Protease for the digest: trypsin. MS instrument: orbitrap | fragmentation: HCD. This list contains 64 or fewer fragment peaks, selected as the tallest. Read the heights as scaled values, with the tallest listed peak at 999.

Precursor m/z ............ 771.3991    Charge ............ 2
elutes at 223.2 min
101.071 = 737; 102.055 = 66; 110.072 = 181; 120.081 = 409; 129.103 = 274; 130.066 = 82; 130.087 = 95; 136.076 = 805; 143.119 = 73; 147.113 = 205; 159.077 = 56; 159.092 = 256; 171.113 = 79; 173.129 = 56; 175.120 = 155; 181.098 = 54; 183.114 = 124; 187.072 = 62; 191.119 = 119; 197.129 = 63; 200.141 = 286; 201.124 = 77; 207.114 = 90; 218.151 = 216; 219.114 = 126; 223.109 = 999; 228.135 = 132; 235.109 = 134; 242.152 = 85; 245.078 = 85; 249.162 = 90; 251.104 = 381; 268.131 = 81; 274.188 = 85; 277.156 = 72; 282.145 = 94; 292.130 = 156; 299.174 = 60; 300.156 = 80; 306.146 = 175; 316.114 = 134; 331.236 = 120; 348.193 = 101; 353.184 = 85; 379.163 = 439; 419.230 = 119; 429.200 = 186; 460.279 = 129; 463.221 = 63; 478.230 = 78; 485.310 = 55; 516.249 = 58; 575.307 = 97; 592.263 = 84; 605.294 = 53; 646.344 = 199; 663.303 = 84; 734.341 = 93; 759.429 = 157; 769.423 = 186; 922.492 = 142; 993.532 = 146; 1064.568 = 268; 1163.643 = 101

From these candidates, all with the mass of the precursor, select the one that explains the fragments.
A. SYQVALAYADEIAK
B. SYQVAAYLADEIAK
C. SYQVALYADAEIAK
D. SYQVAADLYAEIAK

B, SYQVAAYLADEIAK. Looking at matched b and y ions, we get 12 for A, 14 for B, 11 for C and 12 for D.

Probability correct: 99%
Identified fragments:
- 147.113: y1
- 218.151: y2
- 331.236: y3
- 460.279: y4
- 575.307: y5
- 646.344: y6
- 759.429: y7
- 922.492: y8
- 993.532: y9
- 1064.568: y10
- 1163.643: y11
- 251.104: b2
- 379.163: b3
- 478.230: b4
- 129.103: y1-18
- 130.087: y1-17
- 200.141: y2-18
- 201.124: y2-17
- 223.109: a2
- 143.119: internal VA-28
- 159.077: internal AD-28
- 171.113: internal VA
- 187.072: internal AD
- 207.114: internal AY-28
- 228.135: internal QV
- 235.109: internal AY
- 242.152: internal VAA
- 245.078: internal DE
- 249.162: internal YL-28
- 277.156: internal YL
- 292.130: internal YQ
- 299.174: internal QVA
- 300.156: internal LAD
- 306.146: internal AAY
- 316.114: internal ADE
- 348.193: internal AYL
- 419.230: internal AAYL
- 429.200: internal LADE
- 463.221: internal YLAD
- 101.071: Imm-Q
- 102.055: Imm-E
- 136.076: Imm-Y